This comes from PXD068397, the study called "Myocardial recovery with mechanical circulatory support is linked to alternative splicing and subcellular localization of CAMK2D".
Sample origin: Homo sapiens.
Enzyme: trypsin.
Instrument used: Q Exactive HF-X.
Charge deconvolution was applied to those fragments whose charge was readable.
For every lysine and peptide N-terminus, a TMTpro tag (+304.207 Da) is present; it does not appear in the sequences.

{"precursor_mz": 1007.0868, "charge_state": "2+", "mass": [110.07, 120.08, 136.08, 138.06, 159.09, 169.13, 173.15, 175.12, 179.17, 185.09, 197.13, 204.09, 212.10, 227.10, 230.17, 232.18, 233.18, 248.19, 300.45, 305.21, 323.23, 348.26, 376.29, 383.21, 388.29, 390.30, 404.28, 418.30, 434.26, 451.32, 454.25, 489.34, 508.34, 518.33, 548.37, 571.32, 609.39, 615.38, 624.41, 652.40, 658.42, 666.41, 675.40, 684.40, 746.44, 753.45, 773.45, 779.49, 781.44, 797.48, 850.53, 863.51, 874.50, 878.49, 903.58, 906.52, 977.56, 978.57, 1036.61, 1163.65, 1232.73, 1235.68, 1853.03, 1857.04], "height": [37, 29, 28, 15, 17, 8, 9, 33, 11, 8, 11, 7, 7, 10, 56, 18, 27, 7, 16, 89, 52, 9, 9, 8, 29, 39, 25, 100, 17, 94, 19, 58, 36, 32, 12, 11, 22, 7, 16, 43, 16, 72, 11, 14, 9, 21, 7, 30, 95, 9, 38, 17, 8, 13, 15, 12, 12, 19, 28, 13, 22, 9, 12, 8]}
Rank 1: LAYEPVWAIGTGK
Certainty: 0.99
Also possible: none close
Elemental formula: C83[13C]14H151N17[15N]4O24; Error: -0.1 ppm; Cleavages seen: 12 of 12; Protein: Triosephosphate isomerase (TPI1, P60174); Residues: 163-175; Organism: Homo sapiens; Neutral mass: 2012.159 Da; Termini: one end was not made by the enzyme; Stretches of unproven order: none
Fragment annotation: b1 = 418.30, b4 = 781.44, y1 = 451.32, intact tag = 305.21, y4 = 666.41, b2 = 489.34, b3 = 652.40, a1 = 390.30, y6 = 850.53, y2 = 508.34, y5 = 779.49, y7 = 1036.61, imm(Y) = 136.08, y9 = 1232.73, y3 = 609.39, a4 = 753.45, internal-PVWA = 454.25, imm(W) = 159.09, a3 = 624.41, b7 = 1163.65, b5 = 878.49, b6 = 977.56, internal-PV = 197.13, internal-EP = 227.10, internal-PVW = 383.21, internal-PV-CO = 169.13